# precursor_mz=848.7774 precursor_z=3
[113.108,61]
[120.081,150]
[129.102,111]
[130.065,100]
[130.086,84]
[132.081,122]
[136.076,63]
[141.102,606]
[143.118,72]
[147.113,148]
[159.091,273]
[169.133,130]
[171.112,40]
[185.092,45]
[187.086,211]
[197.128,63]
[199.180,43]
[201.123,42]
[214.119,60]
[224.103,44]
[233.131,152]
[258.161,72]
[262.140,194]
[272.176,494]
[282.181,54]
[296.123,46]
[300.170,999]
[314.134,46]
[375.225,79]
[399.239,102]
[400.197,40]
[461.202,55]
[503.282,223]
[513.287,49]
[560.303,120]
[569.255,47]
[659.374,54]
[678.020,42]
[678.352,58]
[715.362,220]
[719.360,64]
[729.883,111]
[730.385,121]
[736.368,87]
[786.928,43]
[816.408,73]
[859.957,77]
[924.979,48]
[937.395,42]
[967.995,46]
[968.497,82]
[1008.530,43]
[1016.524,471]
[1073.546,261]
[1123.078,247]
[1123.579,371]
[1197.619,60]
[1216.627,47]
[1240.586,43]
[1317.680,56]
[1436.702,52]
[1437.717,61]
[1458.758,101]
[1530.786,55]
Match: LWVNPSEFLPERFLTPDGAIDK
How sure: very strong
Formula: C119H178N28O34; Calculated monoisotopic mass: 2543.3060 Da; Cleavages seen: 12 of 21; Source protein: Cytochrome P450 1A1 (CYP1A1, P04798); Stretches of unproven order: L1-W2, S6-E7, F8-L9, P10-L14, P16-D17, G18-A19
Peaks accounted for: immonium F (120.08), y1-H2O (129.10), y1-NH3 (130.09), y1 (147.11), immonium W (159.09), internal PS (185.09), internal VN (214.12), y2 (262.14), a2 (272.18), internal PSE-H2O (296.12), b2 (300.17), internal PSE (314.13), y3 (375.23), b3 (399.24), y8-NH3^2+ (400.20), internal PSEF (461.20), y5 (503.28), b4 (513.29), internal PDGAID (569.26), y7 (715.36), y13^2+ (729.88), y13^2+ iso1 (730.39), y8 (816.41), y15^2+ (859.96), y17^2+ (968.00), y17^2+ iso1 (968.50), y18^2+ (1016.52), y19^2+ (1073.55), y20^2+ (1123.08), y20^2+ iso1 (1123.58), y13 (1458.76)

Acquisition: The origin of the sample is Homo sapiens. The peptides result from digestion with trypsin. The technique used to fragment the peptides was HCD.